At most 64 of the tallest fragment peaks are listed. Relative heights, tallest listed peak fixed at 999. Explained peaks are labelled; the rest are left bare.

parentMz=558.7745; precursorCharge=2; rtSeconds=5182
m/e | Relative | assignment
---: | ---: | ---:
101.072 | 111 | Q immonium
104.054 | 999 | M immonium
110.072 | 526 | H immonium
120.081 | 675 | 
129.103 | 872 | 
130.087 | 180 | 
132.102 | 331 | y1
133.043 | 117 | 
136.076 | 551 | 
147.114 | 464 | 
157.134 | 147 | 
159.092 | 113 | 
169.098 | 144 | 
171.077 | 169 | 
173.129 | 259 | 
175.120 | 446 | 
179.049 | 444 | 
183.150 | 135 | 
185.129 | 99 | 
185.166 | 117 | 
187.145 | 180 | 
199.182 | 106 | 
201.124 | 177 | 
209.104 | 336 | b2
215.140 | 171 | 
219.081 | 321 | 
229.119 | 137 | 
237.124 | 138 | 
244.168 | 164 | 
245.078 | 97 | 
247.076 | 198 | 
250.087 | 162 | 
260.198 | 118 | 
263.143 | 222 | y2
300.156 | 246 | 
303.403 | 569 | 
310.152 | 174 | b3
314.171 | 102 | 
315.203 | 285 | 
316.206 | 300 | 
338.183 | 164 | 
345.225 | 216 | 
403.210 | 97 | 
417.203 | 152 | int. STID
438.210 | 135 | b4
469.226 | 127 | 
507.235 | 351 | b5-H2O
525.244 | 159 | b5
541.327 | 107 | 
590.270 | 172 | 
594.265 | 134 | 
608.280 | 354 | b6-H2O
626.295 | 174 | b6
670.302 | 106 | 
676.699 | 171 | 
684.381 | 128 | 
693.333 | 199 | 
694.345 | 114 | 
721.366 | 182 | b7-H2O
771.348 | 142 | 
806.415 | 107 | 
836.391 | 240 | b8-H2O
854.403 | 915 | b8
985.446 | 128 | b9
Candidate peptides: {"AHTQSTIDML": "99%"}
Elemental formula: C46H77N13O17S; Calculated mass: 1115.5281 Da; Mass error: +5.7 ppm; Share of listed intensity explained: 35%; Backbone bonds with an ion: 7 of 9; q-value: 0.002; Protein: MICOS complex subunit (Mic26-27, Q9VEY5); Protein positions: 102-111; Taxon: Drosophila melanogaster; Residues whose order the peaks leave open: A1-H2, I7-D8

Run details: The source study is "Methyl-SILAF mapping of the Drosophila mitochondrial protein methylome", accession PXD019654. Sampled organism(s): Drosophila melanogaster. The peptides come from proteins digested with trypsin. The experiment used HCD for fragmentation.